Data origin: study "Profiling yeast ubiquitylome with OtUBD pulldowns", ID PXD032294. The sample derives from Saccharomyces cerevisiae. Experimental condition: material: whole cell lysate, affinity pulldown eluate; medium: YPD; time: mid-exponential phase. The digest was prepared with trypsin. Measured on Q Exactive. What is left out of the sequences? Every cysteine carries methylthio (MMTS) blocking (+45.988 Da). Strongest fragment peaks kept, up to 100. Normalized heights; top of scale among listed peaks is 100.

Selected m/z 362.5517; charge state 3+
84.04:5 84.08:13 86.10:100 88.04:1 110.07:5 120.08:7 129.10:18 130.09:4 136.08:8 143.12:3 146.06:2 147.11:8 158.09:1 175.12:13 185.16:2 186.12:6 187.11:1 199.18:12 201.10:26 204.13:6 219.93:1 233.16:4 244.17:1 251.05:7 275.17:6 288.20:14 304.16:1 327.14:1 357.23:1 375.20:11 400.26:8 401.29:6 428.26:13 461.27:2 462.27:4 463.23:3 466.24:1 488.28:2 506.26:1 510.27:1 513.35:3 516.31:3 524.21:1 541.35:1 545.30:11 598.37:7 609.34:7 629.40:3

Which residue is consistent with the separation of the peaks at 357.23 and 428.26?
gap=71.03; residue=alanine (A); residue mass=71.04

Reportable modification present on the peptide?
No reportable modification.

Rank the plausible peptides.
RISAIGLAER (confident)

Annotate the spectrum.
{"175.12": "y(1)", "304.16": "y(2)", "375.20": "y(3)", "488.28": "y(4)", "545.30": "y(5)", "357.23": "b(3)", "428.26": "b(4)", "541.35": "b(5)", "598.37": "b(6)", "158.09": "y(1)-NH3", "400.26": "a(4)", "513.35": "a(5)", "84.04": "Imm-E-H2O", "86.10": "Imm-L/I"}

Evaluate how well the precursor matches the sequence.
Using the theoretical m/z of 362.5524, one obtains an error of -1.9 ppm.

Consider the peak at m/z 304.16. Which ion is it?
That peak, m/z 304.16, is y(2): the last 2 residues (ER), charge 1+.